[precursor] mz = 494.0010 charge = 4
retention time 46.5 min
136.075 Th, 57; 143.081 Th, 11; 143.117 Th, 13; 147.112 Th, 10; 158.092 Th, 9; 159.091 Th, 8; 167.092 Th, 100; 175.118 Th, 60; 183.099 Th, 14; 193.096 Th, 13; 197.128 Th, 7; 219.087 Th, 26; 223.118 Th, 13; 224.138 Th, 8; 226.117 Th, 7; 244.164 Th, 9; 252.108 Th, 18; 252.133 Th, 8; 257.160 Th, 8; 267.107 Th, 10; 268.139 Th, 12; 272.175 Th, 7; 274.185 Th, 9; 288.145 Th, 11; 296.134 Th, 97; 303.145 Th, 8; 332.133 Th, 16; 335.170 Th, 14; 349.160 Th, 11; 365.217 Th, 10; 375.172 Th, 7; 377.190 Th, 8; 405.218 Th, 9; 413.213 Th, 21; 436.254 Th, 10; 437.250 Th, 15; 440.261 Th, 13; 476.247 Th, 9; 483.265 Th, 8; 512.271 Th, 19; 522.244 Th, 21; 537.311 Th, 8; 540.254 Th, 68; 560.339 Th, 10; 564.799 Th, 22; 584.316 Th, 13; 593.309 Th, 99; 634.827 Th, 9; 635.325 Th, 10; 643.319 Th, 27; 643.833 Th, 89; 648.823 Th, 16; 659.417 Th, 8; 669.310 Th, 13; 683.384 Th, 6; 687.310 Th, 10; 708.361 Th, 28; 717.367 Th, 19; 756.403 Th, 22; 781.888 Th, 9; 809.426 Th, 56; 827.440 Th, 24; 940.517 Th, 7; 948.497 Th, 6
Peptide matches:
* [Carbamidomethyl]-HTPFFTGYRPQFYVR (confidence 55%)
* H[Carbamidomethyl]TPFFTGYRPQFYVR (confidence 20%)
The site of the modification is ambiguous.
Observed mass: 1971.975 Da
Peak annotations, assuming the first:
136.075 Th, 57 (imm. Y); 143.081 Th, 11 (?); 143.117 Th, 13 (?); 147.112 Th, 10 (?); 158.092 Th, 9 (y(1)-NH3); 159.091 Th, 8 (?); 167.092 Th, 100 (a(1)); 175.118 Th, 60 (y(1)); 183.099 Th, 14 (?); 193.096 Th, 13 (?); 197.128 Th, 7 (?); 219.087 Th, 26 (?); 223.118 Th, 13 (?); 224.138 Th, 8 (?); 226.117 Th, 7 (int(PQ)); 244.164 Th, 9 (?); 252.108 Th, 18 (?); 252.133 Th, 8 (?); 257.160 Th, 8 (y(2)-NH3); 267.107 Th, 10 (?); 268.139 Th, 12 (a(2)); 272.175 Th, 7 (?); 274.185 Th, 9 (y(2)); 288.145 Th, 11 (?); 296.134 Th, 97 (b(2)); 303.145 Th, 8 (?); 332.133 Th, 16 (?); 335.170 Th, 14 (?); 349.160 Th, 11 (?); 365.217 Th, 10 (?); 375.172 Th, 7 (b(3)-H2O); 377.190 Th, 8 (int(GYR)); 405.218 Th, 9 (y(6)++); 413.213 Th, 21 (?); 436.254 Th, 10 (?); 437.250 Th, 15 (y(3)); 440.261 Th, 13 (?); 476.247 Th, 9 (?); 483.265 Th, 8 (y(7)++); 512.271 Th, 19 (?); 522.244 Th, 21 (b(4)-H2O); 537.311 Th, 8 (?); 540.254 Th, 68 (b(4)); 560.339 Th, 10 (?); 564.799 Th, 22 (y(8)++); 584.316 Th, 13 (y(4)); 593.309 Th, 99 (y(9)++); 634.827 Th, 9 (y(10)-H2O++); 635.325 Th, 10 (y(10)-NH3++); 643.319 Th, 27 (?); 643.833 Th, 89 (y(10)++); 648.823 Th, 16 (?); 659.417 Th, 8 (?); 669.310 Th, 13 (b(5)-H2O); 683.384 Th, 6 (?); 687.310 Th, 10 (?); 708.361 Th, 28 (y(11)-H2O++); 717.367 Th, 19 (y(11)++); 756.403 Th, 22 (?); 781.888 Th, 9 (y(12)-H2O++); 809.426 Th, 56 (y(6)); 827.440 Th, 24 (?); 940.517 Th, 7 (?); 948.497 Th, 6 (y(7)-NH3)

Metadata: The sample was obtained from Phaeodactylum tricornutum. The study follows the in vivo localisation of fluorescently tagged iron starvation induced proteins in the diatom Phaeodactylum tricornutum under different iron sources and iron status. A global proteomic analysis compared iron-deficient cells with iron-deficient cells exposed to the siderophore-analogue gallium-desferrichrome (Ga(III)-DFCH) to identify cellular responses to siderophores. Recorded for this sample: material: cells. The peptides result from digestion with trypsin. Measurements were performed with Q Exactive Plus as the instrument.